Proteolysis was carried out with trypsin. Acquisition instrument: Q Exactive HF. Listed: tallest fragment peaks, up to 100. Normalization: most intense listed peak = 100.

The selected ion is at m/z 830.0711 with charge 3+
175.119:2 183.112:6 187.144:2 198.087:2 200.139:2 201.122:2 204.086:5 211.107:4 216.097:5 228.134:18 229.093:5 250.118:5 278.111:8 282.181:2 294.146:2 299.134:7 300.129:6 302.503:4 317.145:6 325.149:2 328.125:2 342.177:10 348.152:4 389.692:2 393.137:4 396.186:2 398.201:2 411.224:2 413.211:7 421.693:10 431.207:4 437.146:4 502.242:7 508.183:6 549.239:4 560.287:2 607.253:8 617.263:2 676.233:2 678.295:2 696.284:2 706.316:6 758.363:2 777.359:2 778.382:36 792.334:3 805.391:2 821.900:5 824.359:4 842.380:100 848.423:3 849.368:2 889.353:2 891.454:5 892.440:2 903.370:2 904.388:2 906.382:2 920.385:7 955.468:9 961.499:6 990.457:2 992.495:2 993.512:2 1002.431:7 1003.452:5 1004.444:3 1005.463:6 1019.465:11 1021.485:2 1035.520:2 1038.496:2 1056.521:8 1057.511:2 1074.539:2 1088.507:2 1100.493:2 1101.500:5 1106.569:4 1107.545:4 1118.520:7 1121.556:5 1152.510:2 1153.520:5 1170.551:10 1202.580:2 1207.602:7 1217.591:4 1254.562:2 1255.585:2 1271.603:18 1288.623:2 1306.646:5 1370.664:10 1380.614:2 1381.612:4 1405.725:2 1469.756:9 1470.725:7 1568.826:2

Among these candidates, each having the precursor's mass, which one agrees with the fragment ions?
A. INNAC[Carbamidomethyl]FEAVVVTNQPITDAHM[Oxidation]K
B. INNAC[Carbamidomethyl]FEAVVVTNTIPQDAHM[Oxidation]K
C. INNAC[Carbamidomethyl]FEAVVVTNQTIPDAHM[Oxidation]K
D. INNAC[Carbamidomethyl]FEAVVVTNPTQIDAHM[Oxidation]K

Best fit: B
Matched b and y ions per candidate: 19 for A, 22 for B, 19 for C and 19 for D.

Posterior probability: 99%
Annotation: internal VT-H2O = 183.112, internal TN-H2O = 198.087, a2 = 200.139, internal VT = 201.122, b2-NH3 = 211.107, internal TN = 216.097, b2 = 228.134, internal NN = 229.093, y2 = 294.146, internal TNT-H2O = 299.134, y5-H2O²⁺ = 300.129, internal TNT = 317.145, b3-NH3 = 325.149, b3 = 342.177, y7-CH4SO²⁺ = 389.692, b4-NH3 = 396.186, b4 = 413.211, y7²⁺ = 421.693, y3 = 431.207, internal C[Carbamidomethyl]FE = 437.146, y4 = 502.242, internal AC[Carbamidomethyl]FE = 508.183, internal PQDAH = 549.239, y5 = 617.263, y7-CH4SO = 778.382, y7-H2O = 824.359, y7 = 842.380, b7 = 849.368, b8-NH3 = 903.370, b8 = 920.385, y8 = 955.468, b9-NH3 = 1002.431, b9 = 1019.465, y18²⁺ = 1038.496, y9 = 1056.521, b10-NH3 = 1101.500, b10 = 1118.520, y10-NH3 = 1153.520, y10 = 1170.551, y11-CH4SO = 1207.602, b11 = 1217.591, y11-NH3 = 1254.562, y11 = 1271.603, y12 = 1370.664, y13 = 1469.756, y14 = 1568.826